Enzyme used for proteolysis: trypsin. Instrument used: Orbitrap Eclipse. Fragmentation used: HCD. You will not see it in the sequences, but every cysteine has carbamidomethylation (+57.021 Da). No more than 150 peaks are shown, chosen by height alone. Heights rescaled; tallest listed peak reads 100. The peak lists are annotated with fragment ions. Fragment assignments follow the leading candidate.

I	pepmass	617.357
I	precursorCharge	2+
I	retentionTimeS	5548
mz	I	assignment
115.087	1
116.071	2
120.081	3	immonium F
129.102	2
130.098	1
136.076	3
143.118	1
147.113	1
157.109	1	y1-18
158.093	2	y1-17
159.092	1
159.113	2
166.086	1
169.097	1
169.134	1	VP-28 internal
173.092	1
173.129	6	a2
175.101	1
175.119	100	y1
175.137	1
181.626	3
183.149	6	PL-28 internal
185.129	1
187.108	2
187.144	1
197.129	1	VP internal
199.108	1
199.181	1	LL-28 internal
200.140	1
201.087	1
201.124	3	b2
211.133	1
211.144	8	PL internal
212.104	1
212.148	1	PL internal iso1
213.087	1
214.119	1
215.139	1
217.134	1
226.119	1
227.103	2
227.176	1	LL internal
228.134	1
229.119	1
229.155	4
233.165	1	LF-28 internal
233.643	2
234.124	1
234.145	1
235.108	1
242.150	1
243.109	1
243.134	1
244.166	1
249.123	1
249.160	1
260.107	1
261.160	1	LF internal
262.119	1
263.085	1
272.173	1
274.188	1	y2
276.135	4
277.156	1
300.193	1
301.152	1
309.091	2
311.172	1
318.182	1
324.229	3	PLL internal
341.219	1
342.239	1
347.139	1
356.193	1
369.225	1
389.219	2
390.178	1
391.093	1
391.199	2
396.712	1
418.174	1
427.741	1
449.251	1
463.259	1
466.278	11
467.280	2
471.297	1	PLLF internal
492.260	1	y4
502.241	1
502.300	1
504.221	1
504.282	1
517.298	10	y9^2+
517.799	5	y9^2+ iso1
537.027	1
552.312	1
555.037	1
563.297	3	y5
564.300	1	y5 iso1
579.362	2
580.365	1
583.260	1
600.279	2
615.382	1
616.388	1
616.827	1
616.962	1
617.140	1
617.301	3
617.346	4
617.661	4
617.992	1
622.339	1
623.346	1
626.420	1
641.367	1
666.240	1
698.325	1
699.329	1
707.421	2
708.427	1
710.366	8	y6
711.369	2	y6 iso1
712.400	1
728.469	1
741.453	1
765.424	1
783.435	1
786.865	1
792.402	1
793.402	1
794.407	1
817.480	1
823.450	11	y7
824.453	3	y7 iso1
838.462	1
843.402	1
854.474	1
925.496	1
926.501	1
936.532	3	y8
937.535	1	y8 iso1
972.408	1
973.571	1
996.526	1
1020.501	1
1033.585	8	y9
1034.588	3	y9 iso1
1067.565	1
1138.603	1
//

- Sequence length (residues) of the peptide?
  A total of 11 residues.

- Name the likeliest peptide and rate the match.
  TVPLLFASMVR (high)
Probably mixed in: SVLQAAAAAAASMQLPPPR, charge 3, m/z 617.34; its peaks: 187.108 is b2, 272.173 is y2, 300.193 is b3, 369.225 is y3, 466.278 is y4, 579.362 is y5, 641.367 is b7, 707.421 is y6, 712.400 is b8, 783.435 is b9, 838.462 is y7, 854.474 is b10, 925.496 is y8, 996.526 is y9, 1067.565 is y10, 1138.603 is y11